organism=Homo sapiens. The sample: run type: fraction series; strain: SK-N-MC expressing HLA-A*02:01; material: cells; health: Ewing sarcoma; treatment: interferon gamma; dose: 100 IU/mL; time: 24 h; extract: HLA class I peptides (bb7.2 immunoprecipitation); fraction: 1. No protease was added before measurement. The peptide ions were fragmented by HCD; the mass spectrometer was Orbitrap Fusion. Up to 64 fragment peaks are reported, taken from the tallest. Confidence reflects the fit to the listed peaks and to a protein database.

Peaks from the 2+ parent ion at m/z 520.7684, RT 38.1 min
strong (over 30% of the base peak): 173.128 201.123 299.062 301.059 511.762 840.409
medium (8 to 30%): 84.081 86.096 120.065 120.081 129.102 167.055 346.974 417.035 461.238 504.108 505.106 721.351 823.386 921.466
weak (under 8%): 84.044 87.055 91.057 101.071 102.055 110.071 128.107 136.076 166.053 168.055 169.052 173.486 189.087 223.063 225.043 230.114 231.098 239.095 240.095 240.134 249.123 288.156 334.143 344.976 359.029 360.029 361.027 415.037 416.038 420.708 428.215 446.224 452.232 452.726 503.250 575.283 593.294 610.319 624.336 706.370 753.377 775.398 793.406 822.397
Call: SLSEKTFQT - very strong, 99%
Modifications: none | Formula: C45H73N11O17 | Calculated mass: 1039.5186 Da | Mass error: +3.5 ppm | Share of listed intensity explained: 53% | Organism: Homo sapiens | Measured neutral mass: 1039.522 Da | Residues whose order the peaks leave open: S1-L2, K5-F7
Interpreted peaks: 84.044 imm E-H2O, 84.081 imm K-NH3, 86.096 imm L/I, 101.071 imm Q, 102.055 y1-H2O, 120.065 y1, 120.081 imm F, 173.128 a2, 201.123 b2, 230.114 y2-H2O, 231.098 y2-NH3, 249.123 int. TF, 288.156 b3, 420.708 y7 2+, 446.224 int. SEKT, 452.232 b8-H2O 2+, 452.726 b8-NH3 2+, 461.238 b8 2+, 511.762 p-H2O 2+, 624.336 y5, 753.377 y6, 775.398 b7-H2O, 793.406 b7, 822.397 y7-H2O, 823.386 y7-NH3, 840.409 y7, 921.466 b8